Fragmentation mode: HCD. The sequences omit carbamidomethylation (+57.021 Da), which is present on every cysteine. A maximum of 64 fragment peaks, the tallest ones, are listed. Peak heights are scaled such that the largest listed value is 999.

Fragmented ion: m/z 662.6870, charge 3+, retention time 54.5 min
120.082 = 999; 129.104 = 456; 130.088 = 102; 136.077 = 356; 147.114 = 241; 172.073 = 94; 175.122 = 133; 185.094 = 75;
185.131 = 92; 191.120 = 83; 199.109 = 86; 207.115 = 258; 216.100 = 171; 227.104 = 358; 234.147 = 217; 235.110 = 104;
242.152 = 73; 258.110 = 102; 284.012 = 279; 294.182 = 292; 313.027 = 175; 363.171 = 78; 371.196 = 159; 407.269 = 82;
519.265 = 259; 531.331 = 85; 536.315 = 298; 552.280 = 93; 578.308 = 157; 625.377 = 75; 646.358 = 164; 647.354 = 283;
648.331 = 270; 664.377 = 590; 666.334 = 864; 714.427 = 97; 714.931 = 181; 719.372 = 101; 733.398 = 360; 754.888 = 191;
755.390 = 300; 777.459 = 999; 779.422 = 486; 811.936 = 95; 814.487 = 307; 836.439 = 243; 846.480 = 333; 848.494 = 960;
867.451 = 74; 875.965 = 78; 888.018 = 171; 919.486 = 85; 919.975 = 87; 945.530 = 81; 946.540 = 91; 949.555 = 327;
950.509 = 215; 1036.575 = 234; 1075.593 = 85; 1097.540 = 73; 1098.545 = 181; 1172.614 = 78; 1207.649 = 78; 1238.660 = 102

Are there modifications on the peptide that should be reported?
Negative.

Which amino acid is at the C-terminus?
Lysine (K)

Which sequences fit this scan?
KMASTFIGNSTAIQELFK
Conf.: 99%
Next best: none

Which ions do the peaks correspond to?
120.082 [Imm-F], 777.459 [y6], 848.494 [y7], 666.334 [b6], 664.377 [y5], 779.422 [b7], 129.104 [y1-H2O], 949.555 [y8], 536.315 [y4], 294.182 [y2], 647.354 [y5-NH3], 648.331 [b6-H2O], 519.265 [b5], 836.439 [b8], 147.114 [y1], 1036.575 [y9], 646.358 [y5-H2O], 371.196 [int IQE], 130.088 [y1-NH3], 258.110 [int QE], 172.073 [int GN], 185.131 [int AI], 407.269 [y3], 1207.649 [y11], 242.152 [int IQ]

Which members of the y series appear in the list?
y1, y2, y3, y4, y5, y6, y7, y8, y9 and y11.